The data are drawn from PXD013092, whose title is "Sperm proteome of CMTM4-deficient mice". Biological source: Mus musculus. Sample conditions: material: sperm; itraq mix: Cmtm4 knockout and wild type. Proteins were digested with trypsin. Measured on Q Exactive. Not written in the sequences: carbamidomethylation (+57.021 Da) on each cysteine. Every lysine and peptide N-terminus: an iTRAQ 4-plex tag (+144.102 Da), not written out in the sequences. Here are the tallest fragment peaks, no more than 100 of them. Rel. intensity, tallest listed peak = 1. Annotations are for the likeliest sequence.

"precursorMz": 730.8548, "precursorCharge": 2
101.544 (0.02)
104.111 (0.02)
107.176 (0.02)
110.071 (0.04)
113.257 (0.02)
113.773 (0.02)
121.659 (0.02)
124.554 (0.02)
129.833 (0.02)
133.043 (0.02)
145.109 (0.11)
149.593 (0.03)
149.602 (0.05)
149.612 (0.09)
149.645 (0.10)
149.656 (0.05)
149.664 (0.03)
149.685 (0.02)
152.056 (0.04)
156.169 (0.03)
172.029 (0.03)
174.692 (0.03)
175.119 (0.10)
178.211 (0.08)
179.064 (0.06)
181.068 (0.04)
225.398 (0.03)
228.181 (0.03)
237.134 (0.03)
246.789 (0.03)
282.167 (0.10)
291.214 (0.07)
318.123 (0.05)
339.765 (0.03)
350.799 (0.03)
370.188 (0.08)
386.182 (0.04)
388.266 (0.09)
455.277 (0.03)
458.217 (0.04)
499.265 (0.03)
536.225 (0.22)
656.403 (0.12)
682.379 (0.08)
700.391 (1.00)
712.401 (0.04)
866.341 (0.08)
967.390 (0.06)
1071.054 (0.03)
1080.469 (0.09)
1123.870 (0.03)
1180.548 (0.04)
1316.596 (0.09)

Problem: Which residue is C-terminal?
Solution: Arginine, i.e. R.

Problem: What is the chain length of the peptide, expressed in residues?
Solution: Residue count: 12.

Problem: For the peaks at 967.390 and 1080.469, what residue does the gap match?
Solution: Difference 113.079, in line with leucine or isoleucine (L/I) (residue mass 113.084).

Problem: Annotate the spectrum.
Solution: 175.119 y1 +R | 536.225 y4 +NSC | 866.341 y8 | 967.390 y9 +T | 1080.469 y10 +L | 282.167 b1 +H | 318.123 y2-NH3 | 110.071 immonium H | 133.043 immonium C(cam) | 145.109 intact tag

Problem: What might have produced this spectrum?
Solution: HVLTGSADNSCR, probability 99%

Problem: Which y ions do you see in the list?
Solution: y1, y4, y8, y9 and y10.

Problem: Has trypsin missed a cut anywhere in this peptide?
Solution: None.

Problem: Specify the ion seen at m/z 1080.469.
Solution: The peak at m/z 1080.469 is assigned to y10, which represents the last 10 residues (LTGSADNSCR), charge 1+.